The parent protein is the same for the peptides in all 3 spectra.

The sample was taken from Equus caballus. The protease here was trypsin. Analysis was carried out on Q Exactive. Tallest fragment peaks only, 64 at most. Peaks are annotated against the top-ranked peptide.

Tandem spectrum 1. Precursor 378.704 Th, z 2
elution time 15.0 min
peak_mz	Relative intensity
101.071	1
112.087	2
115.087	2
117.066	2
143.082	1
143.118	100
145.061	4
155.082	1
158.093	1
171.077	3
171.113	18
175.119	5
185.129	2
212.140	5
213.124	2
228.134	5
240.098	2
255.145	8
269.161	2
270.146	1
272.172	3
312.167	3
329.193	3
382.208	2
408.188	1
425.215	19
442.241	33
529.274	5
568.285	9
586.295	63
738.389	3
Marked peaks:
m/z 175.119: y1 +R
m/z 272.172: y2 +P
m/z 329.193: y3 +G
m/z 442.241: y4 +P(ox)
m/z 529.274: y5 +S
m/z 586.295: y6 +G
m/z 171.113: b2 +GI
m/z 228.134: b3 +G
m/z 158.093: y1-NH3
m/z 255.145: y2-NH3
m/z 312.167: y3-NH3
m/z 425.215: y4-NH3
m/z 568.285: y6-H2O
m/z 143.118: a2
m/z 117.066: GS-CO internal
m/z 143.082: P(ox)G-CO internal
m/z 145.061: GS internal
m/z 155.082: GP internal
m/z 171.077: P(ox)G internal
m/z 112.087: immonium R-NH3
Peptide candidates:
1) GIGSP(ox)GPR	fairly high, 90%

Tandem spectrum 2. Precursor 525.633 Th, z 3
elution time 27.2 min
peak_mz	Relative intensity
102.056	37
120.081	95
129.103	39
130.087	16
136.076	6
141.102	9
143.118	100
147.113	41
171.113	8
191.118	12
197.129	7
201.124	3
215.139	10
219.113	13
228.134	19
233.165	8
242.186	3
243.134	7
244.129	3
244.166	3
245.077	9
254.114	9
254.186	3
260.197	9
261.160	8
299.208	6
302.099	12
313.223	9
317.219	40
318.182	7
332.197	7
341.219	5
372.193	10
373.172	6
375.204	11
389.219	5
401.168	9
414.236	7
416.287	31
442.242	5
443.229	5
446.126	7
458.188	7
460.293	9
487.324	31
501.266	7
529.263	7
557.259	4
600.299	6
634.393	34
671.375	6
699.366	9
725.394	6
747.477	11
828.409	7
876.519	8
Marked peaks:
m/z 147.113: y1 +K
m/z 260.197: y2 +I
m/z 317.219: y3 +G
m/z 416.287: y4 +V
m/z 487.324: y5 +A
m/z 244.166: y5++
m/z 634.393: y6 +F
m/z 747.477: y7 +L
m/z 876.519: y8 +E
m/z 171.113: b1 +(cam)-L
m/z 299.208: b2 +K
m/z 414.236: b3 +D
m/z 600.299: b5 +EG
m/z 699.366: b6 +V
m/z 828.409: b7 +E
m/z 129.103: y1-H2O
m/z 130.087: y1-NH3
m/z 242.186: y2-H2O
m/z 141.102: b2-H2O++
m/z 143.118: a1
m/z 671.375: a6
m/z 191.118: FA-CO internal
m/z 215.139: EL-CO internal
m/z 219.113: FA internal
m/z 228.134: AVG internal
m/z 233.165: LF-CO internal
m/z 243.134: EL internal
m/z 244.129: KD internal
m/z 245.077: DE internal
m/z 261.160: LF internal
m/z 302.099: DEG internal
m/z 318.182: FAV internal
m/z 332.197: LFA internal
m/z 341.219: AVGI internal
m/z 373.172: KDE internal
m/z 375.204: FAVG internal
m/z 401.168: DEGV internal
m/z 102.056: immonium E
m/z 120.081: immonium F
Peptide candidates:
1) (cam)-LKDEGVELFAVGIK	fairly high, 85%
2) none of these	very low, 15%

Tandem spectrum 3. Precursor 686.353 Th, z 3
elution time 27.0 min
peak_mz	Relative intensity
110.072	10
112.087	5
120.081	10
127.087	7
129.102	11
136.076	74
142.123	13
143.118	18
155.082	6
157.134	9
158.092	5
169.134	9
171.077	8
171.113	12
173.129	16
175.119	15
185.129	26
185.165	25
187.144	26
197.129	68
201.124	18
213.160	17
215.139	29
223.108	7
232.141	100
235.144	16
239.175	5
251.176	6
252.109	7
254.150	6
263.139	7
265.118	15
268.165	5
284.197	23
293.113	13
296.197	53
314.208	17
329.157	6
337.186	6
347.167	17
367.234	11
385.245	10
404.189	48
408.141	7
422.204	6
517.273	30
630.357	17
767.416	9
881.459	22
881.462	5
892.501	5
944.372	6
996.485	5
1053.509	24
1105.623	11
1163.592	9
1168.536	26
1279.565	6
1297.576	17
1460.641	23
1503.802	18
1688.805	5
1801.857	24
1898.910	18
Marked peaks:
m/z 175.119: y1 +R
m/z 232.141: y2 +G
m/z 347.167: y3 +N(deam)
m/z 404.189: y4 +G
m/z 517.273: y5 +I
m/z 630.357: y6 +L
m/z 767.416: y7 +H
m/z 881.459: y9 +GG
m/z 996.485: y10 +D
m/z 1053.509: y11 +G
m/z 1168.536: y12 +D
m/z 1297.576: y13 +E
m/z 1460.641: y14 +Y
m/z 215.139: b2 +IT
m/z 314.208: b3 +V
m/z 158.092: y1-NH3
m/z 329.157: y3-H2O
m/z 1279.565: y13-H2O
m/z 197.129: b2-H2O
m/z 296.197: b3-H2O
m/z 187.144: a2
m/z 143.118: AV-CO internal
m/z 157.134: IA-CO internal
m/z 171.113: AV internal
m/z 173.129: TV-CO internal
m/z 185.129: IA internal
m/z 185.165: VI-CO internal
m/z 201.124: TV internal
m/z 213.160: VI internal
m/z 235.144: VY-CO internal
m/z 252.109: GGH internal
m/z 263.139: VY internal
m/z 265.118: YE-CO internal
m/z 284.197: VIA internal
m/z 293.113: YE internal
m/z 385.245: TVIA internal
m/z 408.141: YED internal
m/z 110.072: immonium H
m/z 112.087: immonium R-NH3
m/z 136.076: immonium Y
Peptide candidates:
1) ITVIAVYEDGDGGHLIGN(deam)GR	high, 98%

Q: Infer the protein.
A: Collagen alpha-1(XII) chain (COL12A1, A0A3Q2HPX3).